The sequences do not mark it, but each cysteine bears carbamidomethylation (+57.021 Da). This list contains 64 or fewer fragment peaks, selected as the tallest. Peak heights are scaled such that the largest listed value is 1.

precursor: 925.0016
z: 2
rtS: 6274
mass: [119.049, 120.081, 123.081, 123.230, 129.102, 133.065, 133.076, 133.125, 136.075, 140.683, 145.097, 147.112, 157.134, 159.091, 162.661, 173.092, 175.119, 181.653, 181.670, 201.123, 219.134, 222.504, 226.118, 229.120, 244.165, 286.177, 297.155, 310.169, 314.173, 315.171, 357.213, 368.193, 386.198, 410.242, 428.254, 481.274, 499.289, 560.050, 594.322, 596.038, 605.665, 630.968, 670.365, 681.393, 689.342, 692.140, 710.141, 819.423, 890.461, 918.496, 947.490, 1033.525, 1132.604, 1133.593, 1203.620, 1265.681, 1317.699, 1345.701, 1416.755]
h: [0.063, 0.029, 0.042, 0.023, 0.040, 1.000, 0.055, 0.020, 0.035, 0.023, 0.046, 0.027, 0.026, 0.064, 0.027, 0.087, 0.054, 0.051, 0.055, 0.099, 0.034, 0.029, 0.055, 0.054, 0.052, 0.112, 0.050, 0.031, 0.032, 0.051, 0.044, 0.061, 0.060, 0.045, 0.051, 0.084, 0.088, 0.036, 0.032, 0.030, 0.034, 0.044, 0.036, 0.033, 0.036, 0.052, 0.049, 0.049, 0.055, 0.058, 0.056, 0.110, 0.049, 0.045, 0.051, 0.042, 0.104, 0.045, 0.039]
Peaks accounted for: y2 +LS at 219.134, b2 +TA at 173.092, b3 +I at 286.177, b4 +A at 357.213, b5 +A at 428.254, b6 +A at 499.289, b10 at 947.490, b13 +KLE at 1317.699, b14 +V at 1416.755, y2-18 at 201.123, b5-18 at 410.242, b6-18 at 481.274, a2 at 145.097, int VVD at 314.173, immonium Y at 136.075
Top candidate: TAIAAAVDAYKLEVVDLS
Match probability: 99%
Molecular formula: C83H137N19O28
Error: +0.3 ppm
Cleavages seen: 9 of 17
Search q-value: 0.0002
Taxon: Mycobacterium tuberculosis
Observed mass: 1847.989 Da

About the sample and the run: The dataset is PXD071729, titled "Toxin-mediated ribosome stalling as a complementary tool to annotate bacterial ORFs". Species sampled: Mycobacterium tuberculosis H37Rv. Protein cleavage by trypsin. MS instrument: Orbitrap Eclipse.